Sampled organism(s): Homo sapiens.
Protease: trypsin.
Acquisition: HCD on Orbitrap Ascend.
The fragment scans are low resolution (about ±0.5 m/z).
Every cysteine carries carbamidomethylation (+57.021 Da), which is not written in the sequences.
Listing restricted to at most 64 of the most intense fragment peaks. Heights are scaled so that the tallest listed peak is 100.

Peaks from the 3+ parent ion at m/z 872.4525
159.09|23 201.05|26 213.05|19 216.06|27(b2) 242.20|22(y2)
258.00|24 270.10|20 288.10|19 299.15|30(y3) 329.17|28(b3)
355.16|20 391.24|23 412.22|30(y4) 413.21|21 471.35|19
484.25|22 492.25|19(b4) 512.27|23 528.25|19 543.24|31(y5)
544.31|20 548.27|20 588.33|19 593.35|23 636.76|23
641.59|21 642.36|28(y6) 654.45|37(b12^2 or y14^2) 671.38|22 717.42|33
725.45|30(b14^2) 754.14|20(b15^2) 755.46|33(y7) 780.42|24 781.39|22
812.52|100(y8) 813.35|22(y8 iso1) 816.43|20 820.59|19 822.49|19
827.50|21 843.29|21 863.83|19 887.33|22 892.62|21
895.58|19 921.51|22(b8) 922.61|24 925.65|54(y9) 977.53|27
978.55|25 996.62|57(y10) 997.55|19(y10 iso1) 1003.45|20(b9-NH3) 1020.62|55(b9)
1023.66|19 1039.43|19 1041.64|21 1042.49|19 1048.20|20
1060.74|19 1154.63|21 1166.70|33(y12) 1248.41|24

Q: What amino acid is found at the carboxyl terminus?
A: Lysine, K.

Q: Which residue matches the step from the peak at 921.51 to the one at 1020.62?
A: The interval measures 99.11 and matches valine (V), residue mass 99.07.

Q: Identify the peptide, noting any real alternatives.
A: TNLYQDDAVTGEAAGLALGLVMLGSK[Label:13C(6)15N(2)] [99%]

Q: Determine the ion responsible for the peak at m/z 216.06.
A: Peak m/z 216.06 -> b2: the first 2 residues (TN), charge 1+.

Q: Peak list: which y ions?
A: y2, y3, y4, y5, y6, y7, y8, y9, y10 and y12.

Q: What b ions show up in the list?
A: b2, b3, b4, b8, b9, b14 and b15.

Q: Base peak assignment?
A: At m/z 812.52: y8, corresponding to the last 8 residues (GLVMLGSK), charge 1+.